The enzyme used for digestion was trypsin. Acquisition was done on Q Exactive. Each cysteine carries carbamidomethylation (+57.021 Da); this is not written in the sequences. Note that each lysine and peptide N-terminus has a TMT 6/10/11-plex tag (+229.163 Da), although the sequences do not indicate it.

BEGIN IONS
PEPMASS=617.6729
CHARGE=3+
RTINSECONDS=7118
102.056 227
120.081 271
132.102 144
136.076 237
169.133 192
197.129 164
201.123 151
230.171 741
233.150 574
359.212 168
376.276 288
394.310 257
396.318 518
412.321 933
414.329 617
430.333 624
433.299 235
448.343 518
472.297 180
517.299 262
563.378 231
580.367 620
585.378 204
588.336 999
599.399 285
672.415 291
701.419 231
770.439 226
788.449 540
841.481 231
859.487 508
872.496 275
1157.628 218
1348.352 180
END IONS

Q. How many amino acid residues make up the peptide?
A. Number of residues: 15.

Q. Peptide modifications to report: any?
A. No modifications to list.

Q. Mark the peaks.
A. 132.102 = y1 +L, 233.150 = y2 +T, 517.299 = b2 +WT, 588.336 = b3 +A, 701.419 = b4 +I, 788.449 = b5 +S, 859.487 = b6 +A, 770.439 = b5-H2O, 841.481 = b6-H2O, 102.056 = imm(E), 136.076 = imm(Y), 230.171 = whole tag

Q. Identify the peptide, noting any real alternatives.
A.
* WTAISALEYGTPVTL | secure, 99%

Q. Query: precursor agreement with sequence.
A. Theory gives m/z 617.6749; the error is then -3.2 ppm.